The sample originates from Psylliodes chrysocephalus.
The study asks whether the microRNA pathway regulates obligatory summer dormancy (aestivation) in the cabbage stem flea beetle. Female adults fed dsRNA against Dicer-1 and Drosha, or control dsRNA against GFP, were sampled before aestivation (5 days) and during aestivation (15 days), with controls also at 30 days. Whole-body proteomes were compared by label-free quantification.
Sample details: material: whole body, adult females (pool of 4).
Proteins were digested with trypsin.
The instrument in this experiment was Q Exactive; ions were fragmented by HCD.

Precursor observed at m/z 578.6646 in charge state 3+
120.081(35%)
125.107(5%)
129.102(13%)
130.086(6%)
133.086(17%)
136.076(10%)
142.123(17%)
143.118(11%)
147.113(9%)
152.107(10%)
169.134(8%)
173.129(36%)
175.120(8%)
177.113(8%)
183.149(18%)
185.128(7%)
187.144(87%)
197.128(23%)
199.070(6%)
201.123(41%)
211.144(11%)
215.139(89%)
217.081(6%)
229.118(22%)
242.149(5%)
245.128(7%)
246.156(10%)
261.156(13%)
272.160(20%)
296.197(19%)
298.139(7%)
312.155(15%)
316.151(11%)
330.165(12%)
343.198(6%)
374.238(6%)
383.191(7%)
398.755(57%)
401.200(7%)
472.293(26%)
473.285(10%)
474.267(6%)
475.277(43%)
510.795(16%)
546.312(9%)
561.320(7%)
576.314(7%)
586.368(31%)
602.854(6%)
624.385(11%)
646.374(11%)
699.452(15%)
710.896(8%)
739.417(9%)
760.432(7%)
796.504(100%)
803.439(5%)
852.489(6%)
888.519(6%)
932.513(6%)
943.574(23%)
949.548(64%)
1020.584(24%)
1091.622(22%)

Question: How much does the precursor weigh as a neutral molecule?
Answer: 1732.972 Da, i.e. (m/z − 1.00728) × 3.

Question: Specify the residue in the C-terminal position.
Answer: K, lysine.

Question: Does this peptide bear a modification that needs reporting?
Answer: No modifications to list.

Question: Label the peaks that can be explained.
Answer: 147.11 -> y1 +K, 261.16 -> y2 +N, 374.24 -> y3 +L, 624.39 -> y5 +HL, 739.42 -> y6 +D, 852.49 -> y7 +L, 949.55 -> y8 +P, 475.28 -> y8++, 1020.58 -> y9 +A, 510.80 -> y9++, 1091.62 -> y10 +A, 546.31 -> y10++, 602.85 -> y11++ +L, 646.37 -> y12++ +S, 710.90 -> y13++ +E, 474.27 -> y13+++, 760.43 -> y14++ +V, 215.14 -> b2 +LT, 129.10 -> y1-H2O, 130.09 -> y1-NH3, 932.51 -> y8-NH3, 197.13 -> b2-H2O, 296.20 -> b3-H2O, 187.14 -> a2, 173.13 -> internal TV-CO, 183.15 -> internal PL-CO, 185.13 -> internal LA, 199.07 -> internal ES-H2O, 201.12 -> internal TV, 211.14 -> internal PL, 217.08 -> internal ES, 229.12 -> internal VE, 272.16 -> internal SLA, 298.14 -> internal VES-H2O, 312.16 -> internal TVE-H2O, 316.15 -> internal VES, 330.17 -> internal TVE, 343.20 -> internal SLAA, 576.31 -> internal PLDHL

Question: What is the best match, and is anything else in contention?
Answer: LTVESLAAPLDHLLNK
Assignment confidence: 99%
Probably co-isolated: TLFPIIANLR, 2+, precursor 579.36. Ions: 175.12 -> y1, 473.29 -> y4, 586.37 -> y5, 699.45 -> y6, 796.50 -> y7, 943.57 -> y8